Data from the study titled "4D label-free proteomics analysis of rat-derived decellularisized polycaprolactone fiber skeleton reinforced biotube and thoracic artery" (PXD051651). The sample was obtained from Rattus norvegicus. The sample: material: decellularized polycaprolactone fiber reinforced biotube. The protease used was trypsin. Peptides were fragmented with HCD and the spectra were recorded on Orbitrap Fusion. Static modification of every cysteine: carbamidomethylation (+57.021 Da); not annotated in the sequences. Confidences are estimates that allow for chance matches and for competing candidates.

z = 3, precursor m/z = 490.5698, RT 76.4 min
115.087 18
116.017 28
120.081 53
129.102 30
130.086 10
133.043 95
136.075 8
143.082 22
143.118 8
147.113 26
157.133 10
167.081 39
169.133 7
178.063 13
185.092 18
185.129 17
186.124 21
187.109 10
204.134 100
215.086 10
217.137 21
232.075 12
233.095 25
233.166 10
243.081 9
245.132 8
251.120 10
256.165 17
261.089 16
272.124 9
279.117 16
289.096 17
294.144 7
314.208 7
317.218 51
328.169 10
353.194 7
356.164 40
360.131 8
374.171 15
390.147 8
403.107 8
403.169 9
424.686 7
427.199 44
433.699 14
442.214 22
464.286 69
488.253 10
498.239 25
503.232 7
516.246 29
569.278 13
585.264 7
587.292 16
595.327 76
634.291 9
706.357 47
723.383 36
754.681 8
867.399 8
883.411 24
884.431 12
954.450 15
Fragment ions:
147.113: y1
204.134: y2
317.218: y3
464.286: y4
595.327: y5
723.383: y6
883.411: y7
442.214: y7++
954.450: y8
261.089: b2
374.171: b3
516.246: b5
587.292: b6
129.102: y1-H2O
130.086: y1-NH3
186.124: y2-H2O
187.109: y2-NH3
706.357: y6-NH3
433.699: y7-NH3++
243.081: b2-H2O
356.164: b3-H2O
427.199: b4-H2O
498.239: b5-H2O
569.278: b6-H2O
233.095: a2
488.253: a5
115.087: internal-AA-CO
143.082: internal-AA
157.133: internal-LA-CO
185.129: internal-LA
217.137: internal-ML-CO
232.075: internal-AC
245.132: internal-ML
251.120: internal-MF-CO
256.165: internal-LAA
279.117: internal-MF
289.096: internal-CQ
360.131: internal-ACQ
120.081: F immonium
133.043: C(cam) immonium
Candidates, best first:
  EMLAAACQMFLGK: firm, 99%
PTMs: only the fixed ones; Calculated mass: 1468.6877 Da; Precursor error: -0.1 ppm